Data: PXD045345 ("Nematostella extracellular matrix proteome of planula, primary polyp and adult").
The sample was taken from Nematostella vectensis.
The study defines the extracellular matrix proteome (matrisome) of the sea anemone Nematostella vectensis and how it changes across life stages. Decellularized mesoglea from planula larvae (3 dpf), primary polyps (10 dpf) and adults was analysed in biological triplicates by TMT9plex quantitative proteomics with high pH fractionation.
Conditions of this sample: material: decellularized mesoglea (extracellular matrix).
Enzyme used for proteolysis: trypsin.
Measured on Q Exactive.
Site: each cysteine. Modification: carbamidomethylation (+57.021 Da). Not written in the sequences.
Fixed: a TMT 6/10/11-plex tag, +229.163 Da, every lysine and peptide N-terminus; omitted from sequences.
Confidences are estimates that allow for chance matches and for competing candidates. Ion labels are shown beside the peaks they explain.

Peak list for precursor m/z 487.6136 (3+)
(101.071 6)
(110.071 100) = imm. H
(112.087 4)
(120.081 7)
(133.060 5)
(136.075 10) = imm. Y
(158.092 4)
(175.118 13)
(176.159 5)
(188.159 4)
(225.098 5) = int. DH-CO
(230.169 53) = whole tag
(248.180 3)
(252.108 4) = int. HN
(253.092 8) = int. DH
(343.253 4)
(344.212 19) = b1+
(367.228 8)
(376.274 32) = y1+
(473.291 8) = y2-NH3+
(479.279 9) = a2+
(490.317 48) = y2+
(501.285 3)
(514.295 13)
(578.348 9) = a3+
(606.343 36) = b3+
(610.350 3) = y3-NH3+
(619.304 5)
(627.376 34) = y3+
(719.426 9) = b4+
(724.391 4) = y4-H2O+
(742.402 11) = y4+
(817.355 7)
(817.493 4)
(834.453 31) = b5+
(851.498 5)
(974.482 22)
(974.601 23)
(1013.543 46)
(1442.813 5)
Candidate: NYVIDHNK (99%)
PTMs: only the fixed ones
Intensity explained: 69%
Bond coverage: 6 of 7
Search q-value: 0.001
From protein: Peptidase M3A/M3B catalytic domain-containing protein (NEMVEDRAFT_v1g178888, A7RJZ8)
Protein's organism: Nematostella vectensis
Precursor neutral mass: 1459.819 Da